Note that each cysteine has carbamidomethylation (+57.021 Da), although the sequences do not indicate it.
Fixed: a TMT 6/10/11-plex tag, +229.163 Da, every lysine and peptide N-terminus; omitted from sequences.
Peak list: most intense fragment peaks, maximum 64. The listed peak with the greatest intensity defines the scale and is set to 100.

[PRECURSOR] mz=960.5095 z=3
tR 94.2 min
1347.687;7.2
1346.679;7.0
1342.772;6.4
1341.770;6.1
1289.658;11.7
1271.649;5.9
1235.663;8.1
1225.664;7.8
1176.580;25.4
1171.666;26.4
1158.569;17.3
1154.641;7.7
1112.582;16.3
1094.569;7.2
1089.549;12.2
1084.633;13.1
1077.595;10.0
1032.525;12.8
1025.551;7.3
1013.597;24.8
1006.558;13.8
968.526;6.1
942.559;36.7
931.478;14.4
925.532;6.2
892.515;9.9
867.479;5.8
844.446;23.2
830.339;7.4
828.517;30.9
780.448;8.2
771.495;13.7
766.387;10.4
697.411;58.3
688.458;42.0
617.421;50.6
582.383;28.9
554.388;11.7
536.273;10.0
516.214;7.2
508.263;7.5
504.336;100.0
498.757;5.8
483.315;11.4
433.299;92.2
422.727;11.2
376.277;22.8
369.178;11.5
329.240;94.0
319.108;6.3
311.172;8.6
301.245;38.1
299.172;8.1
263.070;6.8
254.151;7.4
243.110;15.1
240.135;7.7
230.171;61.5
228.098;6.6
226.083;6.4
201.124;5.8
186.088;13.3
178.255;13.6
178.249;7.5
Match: VPGVDM(ox)STGSLGQGLSAANGM(ox)ALAGK 0.99
PTMs: oxidation on M6 and oxidation on M21 | Molecular formula: C115[13C]8H209N31[15N]2O41S2 | Calculated monoisotopic mass: 2878.4934 Da | Share of listed intensity explained: 90% | Protein match: Transketolase domain protein (Dhaf_4745, B8FYY8) | Protein positions: 108-133 | Protein's organism: Desulfitobacterium hafniense | Order taken from the database: P2-G3, Q13-L15, S16-A17, G20-M21
Fragment annotation:
| m/z | ion |
|---|---|
| 186.088 | internal-GQ |
| 201.124 | internal-SL |
| 230.171 | tag ion |
| 243.110 | internal-GQG |
| 254.151 | internal-PGV |
| 263.070 | internal-DM(ox) |
| 299.172 | internal-LGQ |
| 301.245 | a1 |
| 319.108 | internal-NGM(ox) |
| 329.240 | b1 |
| 369.178 | internal-PGVD |
| 376.277 | y1 |
| 433.299 | y2 |
| 483.315 | b3 |
| 504.336 | y3 |
| 516.214 | internal-PGVDM(ox) |
| 554.388 | a4 |
| 582.383 | b4 |
| 617.421 | y4 |
| 688.458 | y5 |
| 697.411 | b5 |
| 771.495 | y6-CH4SO |
| 780.448 | b6-CH4SO |
| 828.517 | y7-CH4SO |
| 844.446 | b6 |
| 867.479 | b7-CH4SO |
| 892.515 | y7 |
| 931.478 | b7 |
| 942.559 | y8-CH4SO |
| 968.526 | b8-CH4SO |
| 1006.558 | y8 |
| 1013.597 | y9-CH4SO |
| 1025.551 | b9-CH4SO |
| 1032.525 | b8 |
| 1077.595 | y9 |
| 1084.633 | y10-CH4SO |
| 1089.549 | b9 |
| 1112.582 | b10-CH4SO |
| 1158.569 | b10-H2O |
| 1171.666 | y11-CH4SO |
| 1176.580 | b10 |
| 1225.664 | b11-CH4SO |
| 1235.663 | y11 |
| 1271.649 | b11-H2O |
| 1289.658 | b11 |
| 1341.770 | y13-CH4SO |
| 1342.772 | y13-CH4SO isotope |
| 1346.679 | b12 |
| 1347.687 | b12 isotope |

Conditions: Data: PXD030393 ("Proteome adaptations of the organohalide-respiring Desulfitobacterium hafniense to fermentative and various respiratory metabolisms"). Source species: Desulfitobacterium hafniense DCB-2. Desulfitobacterium hafniense strain DCB-2 was grown in six conditions (pyruvate fermentation and five respiratory combinations of electron donors: pyruvate, lactate, H2; and acceptors: fumarate, the organohalide 3-chloro-4-hydroxyphenylacetate) to identify proteins linked to each energy metabolism. Triplicate cultures (18 samples) were split over two TMT10plex sets with a pooled bridge channel, each set fractionated into 12 OFF-Gel fractions. Recorded for this sample: strain: DCB-2; material: cells; extract: OFF-Gel peptide fraction; fraction: 04. Enzyme: trypsin. Precursors were fragmented using HCD; instrument: Orbitrap Fusion Lumos.